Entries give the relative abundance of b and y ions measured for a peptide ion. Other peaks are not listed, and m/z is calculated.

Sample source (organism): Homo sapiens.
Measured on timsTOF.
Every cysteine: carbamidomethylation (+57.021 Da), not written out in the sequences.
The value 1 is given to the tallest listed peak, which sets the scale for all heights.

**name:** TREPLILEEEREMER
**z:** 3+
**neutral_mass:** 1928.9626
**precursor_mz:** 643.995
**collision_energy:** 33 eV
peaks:
258.156 0.50 "b2", 387.199 1.00 "b3", 425.198 0.32 "y6++", 435.202 0.42 "y3", 484.251 0.54 "b4", 489.719 0.51 "y7++", 541.298 0.22 "b9++", 554.240 0.22 "y8++", 564.245 0.25 "y4", 597.336 0.19 "b5"
610.782 0.48 "y9++", 667.324 0.52 "y10++", 710.420 0.48 "b6", 723.867 0.35 "y11++", 748.391 0.53 "b12++", 772.393 0.47 "y12++", 823.504 0.54 "b7", 836.914 0.49 "y13++", 878.433 0.23 "b14++", 952.546 0.06 "b8"
1081.589 0.45 "b9", 1210.631 0.26 "b10", 1220.558 0.27 "y9"
$$$$

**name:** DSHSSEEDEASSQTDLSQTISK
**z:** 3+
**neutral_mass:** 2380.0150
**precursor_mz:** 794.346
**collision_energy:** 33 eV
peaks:
234.145 0.44 "y2", 347.229 0.40 "y3", 444.154 0.48 "b8++", 448.277 0.57 "y4", 508.676 0.45 "b9++", 514.189 0.17 "b5", 544.194 0.74 "b10++", 576.335 0.83 "y5", 587.710 0.85 "b11++", 604.312 0.77 "y11++"
631.226 0.56 "b12++", 643.232 0.69 "b6", 647.828 0.54 "y12++", 663.367 0.97 "y6", 695.255 1.00 "b13++", 745.779 0.48 "b14++", 747.868 0.87 "y14++", 772.274 0.53 "b7", 776.451 0.44 "y7", 803.293 0.86 "b15++"
887.301 0.18 "b8", 891.478 0.79 "y8", 903.351 0.44 "b17++", 992.526 0.65 "y9", 1016.344 0.75 "b9", 1087.381 0.59 "b10", 1120.584 0.35 "y10", 1174.413 0.15 "b11", 1207.616 0.67 "y11", 1605.578 0.36 "b15"
$$$$

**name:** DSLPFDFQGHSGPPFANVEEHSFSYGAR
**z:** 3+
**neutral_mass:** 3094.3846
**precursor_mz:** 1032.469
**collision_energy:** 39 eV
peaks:
413.203 0.50 "b4", 462.720 0.41 "y8++", 466.241 0.67 "y4", 553.273 0.39 "y5", 700.341 0.56 "y6", 787.373 0.48 "y7", 924.432 0.56 "y8", 957.444 0.77 "b18++", 1053.475 0.21 "y9", 1137.520 1.00 "y21++"
1390.628 0.45 "y25++"
$$$$

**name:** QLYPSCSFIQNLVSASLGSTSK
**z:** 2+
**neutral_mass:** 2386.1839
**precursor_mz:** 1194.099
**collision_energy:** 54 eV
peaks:
242.150 0.98 "b2", 405.213 0.45 "b3", 589.298 0.79 "b5", 679.362 0.64 "y7", 837.431 0.49 "y9", 1163.627 1.00 "y12"
$$$$